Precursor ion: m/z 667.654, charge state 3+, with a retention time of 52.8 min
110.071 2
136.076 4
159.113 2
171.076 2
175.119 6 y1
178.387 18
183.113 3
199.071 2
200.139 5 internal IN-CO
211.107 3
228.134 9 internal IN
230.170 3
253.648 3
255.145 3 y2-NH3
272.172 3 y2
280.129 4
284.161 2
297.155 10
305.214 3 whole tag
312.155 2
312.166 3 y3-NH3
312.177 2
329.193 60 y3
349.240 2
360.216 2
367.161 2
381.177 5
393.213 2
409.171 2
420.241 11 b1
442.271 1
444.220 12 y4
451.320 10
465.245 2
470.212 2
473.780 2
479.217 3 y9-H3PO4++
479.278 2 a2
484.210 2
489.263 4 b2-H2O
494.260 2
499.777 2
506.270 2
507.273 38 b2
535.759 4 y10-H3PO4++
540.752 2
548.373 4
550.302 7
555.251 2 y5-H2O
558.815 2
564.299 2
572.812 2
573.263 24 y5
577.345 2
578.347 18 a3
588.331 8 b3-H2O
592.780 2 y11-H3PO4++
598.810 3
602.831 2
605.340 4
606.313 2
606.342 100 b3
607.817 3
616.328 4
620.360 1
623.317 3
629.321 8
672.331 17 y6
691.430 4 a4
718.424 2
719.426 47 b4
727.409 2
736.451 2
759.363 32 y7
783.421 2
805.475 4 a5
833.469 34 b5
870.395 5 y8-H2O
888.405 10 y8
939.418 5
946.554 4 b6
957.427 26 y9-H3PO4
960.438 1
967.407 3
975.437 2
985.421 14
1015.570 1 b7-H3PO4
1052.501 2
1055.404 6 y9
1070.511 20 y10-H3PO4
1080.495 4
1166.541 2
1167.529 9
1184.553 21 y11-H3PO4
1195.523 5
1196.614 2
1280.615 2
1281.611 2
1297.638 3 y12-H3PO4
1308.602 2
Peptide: (tmtpro)-DSVINLS(ph)ESVEDGPR
Certainty: secure
Monoisotopic mass: 1999.9424 Da
Share of listed intensity explained: 72%
Bond coverage: 14 of 14
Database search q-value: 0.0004
From protein: Alpha-mannosidase 2 (Man2a1, P27046)
Location: 74-88
Taxon: Mus musculus
Order taken from the database: none

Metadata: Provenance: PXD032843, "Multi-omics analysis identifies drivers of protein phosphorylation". This one is from Mus musculus. Urea lysis, reduction/alkylation, Lys-C/trypsin digestion, TMT16plex (heart, kidney) or TMT11plex (liver) labelling with pooled reference channel, Fe-NTA phosphopeptide enrichment; nanoLC on Orbitrap Eclipse/Lumos, SPS-MS3, FAIMS. The sample: strain: Collaborative Cross strains (mixed in multiplex); material: kidney; treatment: fasted 6 hours; extract: Fe-NTA phosphopeptide enrichment; multiplexed samples: male and female mice of 58 Collaborative Cross strains plus pooled reference. The peptides result from digestion with trypsin. Spectra were acquired by HCD fragmentation.